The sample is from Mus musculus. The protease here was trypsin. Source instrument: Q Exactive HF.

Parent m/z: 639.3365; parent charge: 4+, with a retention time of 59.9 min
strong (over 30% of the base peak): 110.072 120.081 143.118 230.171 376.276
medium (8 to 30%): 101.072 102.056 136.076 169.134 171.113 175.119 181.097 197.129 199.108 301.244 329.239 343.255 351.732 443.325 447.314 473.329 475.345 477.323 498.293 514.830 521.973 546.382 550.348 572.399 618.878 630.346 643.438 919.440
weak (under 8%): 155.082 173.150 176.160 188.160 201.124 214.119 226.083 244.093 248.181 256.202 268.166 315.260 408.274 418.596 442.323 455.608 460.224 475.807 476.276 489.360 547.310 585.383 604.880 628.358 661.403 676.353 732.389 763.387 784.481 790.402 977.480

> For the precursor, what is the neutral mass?
By the relation M = (m/z − 1.00728) × 4, M is 2553.317 Da.

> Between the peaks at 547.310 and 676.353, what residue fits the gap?
The spacing of 129.043 matches glutamate (E), whose residue mass is 129.043.

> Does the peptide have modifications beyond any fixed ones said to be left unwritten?
Yes. Mods: a TMT 6/10/11-plex tag on the N-terminus, oxidation on M2 and a TMT 6/10/11-plex tag on K20.

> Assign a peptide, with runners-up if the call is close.
[TMT6plex]-VM[Oxidation]AENEFGVGVPTETSDAVK[TMT6plex] [99%]

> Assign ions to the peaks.
  376.276 y1
  475.345 y2
  546.382 y3
  661.403 y4
  329.239 b1
  476.276 b2
  547.310 b3
  676.353 b4
  790.402 b5
  919.440 b6
  301.244 a1
  214.119 internal GVG
  102.056 E immonium
  120.081 F immonium
  230.171 whole tag